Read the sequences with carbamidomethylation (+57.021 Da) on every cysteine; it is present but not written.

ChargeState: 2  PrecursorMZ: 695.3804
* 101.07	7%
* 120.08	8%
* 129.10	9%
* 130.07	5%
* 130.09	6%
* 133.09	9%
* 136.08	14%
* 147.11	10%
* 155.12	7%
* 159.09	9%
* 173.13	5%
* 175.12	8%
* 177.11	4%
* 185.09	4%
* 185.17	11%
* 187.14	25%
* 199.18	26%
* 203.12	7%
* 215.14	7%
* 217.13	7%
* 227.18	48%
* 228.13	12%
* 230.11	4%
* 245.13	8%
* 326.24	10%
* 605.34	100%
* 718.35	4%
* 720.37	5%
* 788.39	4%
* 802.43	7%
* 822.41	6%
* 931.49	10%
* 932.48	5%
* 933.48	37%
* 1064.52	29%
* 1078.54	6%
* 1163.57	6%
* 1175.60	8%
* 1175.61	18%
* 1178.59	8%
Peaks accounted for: y1 +R (175.12) | y5 (605.34) | y6 +D (720.37) | y9 +GGV (933.48) | y10 +M (1064.52) | y11 +V (1163.57) | b2 +LL (227.18) | b3 +V (326.24) | a2 (199.18) | immonium Y (136.08)
Peptide matches:
  LLVMGGVDPGYLR | 0.99
Formula: C63H104N16O17S
Monoisotopic mass: 1388.7486 Da
Error: -1.7 ppm
Bonds covered: 6 of 12
Taxon: Trypanosoma brucei
Precursor neutral mass: 1388.746 Da
Order taken from the database: G5-V7, P9-L12

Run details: The biological source of the sample is Trypanosoma brucei. Conditions of this sample: material: cells; time: bloodstream form. Proteolysis was carried out with trypsin. Analysis was carried out on Q Exactive. The software merged each recognised isotope cluster into one peak at charge 1.